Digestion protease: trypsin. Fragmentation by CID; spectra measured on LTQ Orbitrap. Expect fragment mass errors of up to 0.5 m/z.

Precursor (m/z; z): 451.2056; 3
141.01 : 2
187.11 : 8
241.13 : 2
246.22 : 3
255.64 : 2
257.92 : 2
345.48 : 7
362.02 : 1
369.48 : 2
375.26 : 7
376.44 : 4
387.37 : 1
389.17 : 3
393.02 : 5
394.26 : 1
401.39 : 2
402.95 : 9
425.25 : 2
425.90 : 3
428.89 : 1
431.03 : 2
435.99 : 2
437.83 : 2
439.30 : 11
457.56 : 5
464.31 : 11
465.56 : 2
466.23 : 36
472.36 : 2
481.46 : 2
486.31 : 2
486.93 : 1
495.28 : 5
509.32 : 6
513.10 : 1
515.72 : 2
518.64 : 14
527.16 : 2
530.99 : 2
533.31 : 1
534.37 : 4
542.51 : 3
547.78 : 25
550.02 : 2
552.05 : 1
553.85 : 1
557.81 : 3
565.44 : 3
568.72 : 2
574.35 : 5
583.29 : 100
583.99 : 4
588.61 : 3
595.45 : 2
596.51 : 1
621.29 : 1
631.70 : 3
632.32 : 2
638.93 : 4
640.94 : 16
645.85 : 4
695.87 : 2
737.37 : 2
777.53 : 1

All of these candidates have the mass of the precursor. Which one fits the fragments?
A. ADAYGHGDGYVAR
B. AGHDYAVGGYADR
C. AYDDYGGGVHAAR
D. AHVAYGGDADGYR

(A)

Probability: 99%
Peak labels:
246.22: y2
565.44: y5
737.37: y7
466.23: y9^2+
547.78: y10^2+
583.29: y11^2+
640.94: y12^2+
187.11: b2